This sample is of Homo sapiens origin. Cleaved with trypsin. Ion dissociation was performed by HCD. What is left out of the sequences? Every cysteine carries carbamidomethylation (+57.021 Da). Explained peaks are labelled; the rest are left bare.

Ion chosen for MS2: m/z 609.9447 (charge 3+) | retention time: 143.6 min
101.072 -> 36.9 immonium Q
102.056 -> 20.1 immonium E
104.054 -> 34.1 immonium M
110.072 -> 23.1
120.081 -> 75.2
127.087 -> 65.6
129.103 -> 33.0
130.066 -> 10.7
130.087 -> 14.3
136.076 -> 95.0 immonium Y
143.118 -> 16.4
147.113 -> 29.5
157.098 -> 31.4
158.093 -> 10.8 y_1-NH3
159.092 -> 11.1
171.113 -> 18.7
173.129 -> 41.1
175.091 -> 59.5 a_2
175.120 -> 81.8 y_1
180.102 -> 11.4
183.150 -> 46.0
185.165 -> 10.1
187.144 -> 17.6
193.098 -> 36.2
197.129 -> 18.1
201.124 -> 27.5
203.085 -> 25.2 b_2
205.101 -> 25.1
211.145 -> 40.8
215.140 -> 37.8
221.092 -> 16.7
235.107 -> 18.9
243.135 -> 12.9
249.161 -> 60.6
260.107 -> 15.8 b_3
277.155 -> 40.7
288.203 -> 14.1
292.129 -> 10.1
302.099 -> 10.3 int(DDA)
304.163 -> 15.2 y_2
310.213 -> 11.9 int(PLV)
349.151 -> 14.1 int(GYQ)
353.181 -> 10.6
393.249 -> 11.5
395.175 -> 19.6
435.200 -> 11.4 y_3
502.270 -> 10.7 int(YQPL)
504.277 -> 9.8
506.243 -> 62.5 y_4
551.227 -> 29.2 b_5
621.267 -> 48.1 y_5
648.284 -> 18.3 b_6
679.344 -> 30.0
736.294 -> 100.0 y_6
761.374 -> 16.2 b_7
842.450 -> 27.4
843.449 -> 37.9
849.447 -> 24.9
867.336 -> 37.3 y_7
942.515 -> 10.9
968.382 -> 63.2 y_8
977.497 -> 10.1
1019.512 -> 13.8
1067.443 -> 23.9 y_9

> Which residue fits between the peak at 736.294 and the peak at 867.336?
The residue mass of methionine (M) is 131.040, which matches the gap of 131.042.

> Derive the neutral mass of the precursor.
1826.812 Da, calculated as (m/z − 1.00728) × 3.

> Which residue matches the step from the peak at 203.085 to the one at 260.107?
The spacing of 57.022 matches glycine (G), whose residue mass is 57.021.

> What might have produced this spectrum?
1) AMGYQPLVTMDDAMER - 0.99

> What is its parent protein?
Sterol-4-alpha-carboxylate 3-dehydrogenase, decarboxylating (NSDHL, Q15738), residues 346 to 361.

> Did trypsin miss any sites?
No site was missed.

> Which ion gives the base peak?
Peak m/z 736.294 -> y_6: the last 6 residues (DDAMER), charge 1+.